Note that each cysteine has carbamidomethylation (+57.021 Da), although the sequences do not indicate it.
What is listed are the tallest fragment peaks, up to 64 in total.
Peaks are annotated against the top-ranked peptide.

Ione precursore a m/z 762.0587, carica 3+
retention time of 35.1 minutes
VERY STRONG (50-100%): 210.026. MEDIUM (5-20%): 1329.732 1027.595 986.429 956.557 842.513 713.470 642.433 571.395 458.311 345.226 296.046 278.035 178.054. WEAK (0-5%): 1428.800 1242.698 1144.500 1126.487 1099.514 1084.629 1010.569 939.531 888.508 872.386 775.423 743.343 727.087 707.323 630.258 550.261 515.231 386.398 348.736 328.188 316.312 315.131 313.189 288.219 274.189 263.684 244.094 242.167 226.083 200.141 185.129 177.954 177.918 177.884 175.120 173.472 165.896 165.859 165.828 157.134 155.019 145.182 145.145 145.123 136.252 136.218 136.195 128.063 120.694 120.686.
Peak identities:
175.120	y1
274.189	y2
345.226	y3
458.311	y4
571.395	y5
642.433	y6
713.470	y7
842.513	y8
956.557	y9
1027.595	y10
1144.500	b12
939.531	y9-NH3
1010.569	y10-NH3
1126.487	b12-H2O
244.094	internal-GAD
315.131	internal-ANE
515.231	internal-PGMTGA
Best match: GTPGMTGADLENLANEAALIAVR (99%)
Elemental formula: C96H162N28O34S
Precursor mass error: +0.6 ppm
Matched intensity: 33%
Bond coverage: 11 of 22
Source protein: ATP-dependent zinc metalloprotease FtsH (FtsH, Q1Q1P0)
Measured neutral mass: 2283.154 Da

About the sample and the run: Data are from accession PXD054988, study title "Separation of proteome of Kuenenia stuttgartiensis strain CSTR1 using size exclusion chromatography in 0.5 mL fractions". This one is from Candidatus Kuenenia stuttgartensis. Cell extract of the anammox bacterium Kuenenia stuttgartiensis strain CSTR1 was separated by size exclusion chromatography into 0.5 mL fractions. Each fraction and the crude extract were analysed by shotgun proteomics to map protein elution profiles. Sample conditions: run type: fraction series; strain: CSTR1; material: cell extract; extract: size exclusion fraction F3 (0.5 mL); fraction: F3. Enzyme: trypsin. Mass spectrometer Orbitrap Fusion, fragmentation HCD.